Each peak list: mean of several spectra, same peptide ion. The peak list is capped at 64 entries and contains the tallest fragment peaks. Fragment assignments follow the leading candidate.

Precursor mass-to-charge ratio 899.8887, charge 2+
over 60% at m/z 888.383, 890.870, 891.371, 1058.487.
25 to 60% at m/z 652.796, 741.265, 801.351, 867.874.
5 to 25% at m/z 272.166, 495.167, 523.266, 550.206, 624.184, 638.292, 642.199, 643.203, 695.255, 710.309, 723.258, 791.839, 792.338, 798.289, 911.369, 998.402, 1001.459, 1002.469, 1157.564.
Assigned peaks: 891.371 precursor-NH3++ | 1058.487 y9 | 888.383 y7 | 890.870 precursor-H2O++ | 867.874 precursor-CH4SO++ | 652.796 y11++ | 741.265 b6 | 801.351 y6 | 523.266 y4 | 710.309 y12++ | 792.338 y13++ isotope | 638.292 y5 | 624.184 b5-H2O | 1002.469 y8 isotope | 911.369 b8 | 272.166 y2 | 791.839 y13++ | 1001.459 y8 | 1157.564 y10 | 495.167 b4 | 723.258 b6-H2O | 642.199 b5 | 798.289 b7 | 998.402 b9
Leading candidate: ESYDM[Oxidation]VGISYDNHPR
Reliability: 0.99
PTMs: oxidation on M5 | Monoisotopic mass: 1797.7628 Da | Bond coverage: 11 of 14 | Protein match: NAD(P)H-quinone oxidoreductase subunit J, chloroplastic (ndhJ, P19124) | Taxon: Zea mays | Order not fixed by the main ion series: E1-S2, N12-H13, P14-R15

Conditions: Source species: Zea mays. These are CID spectra.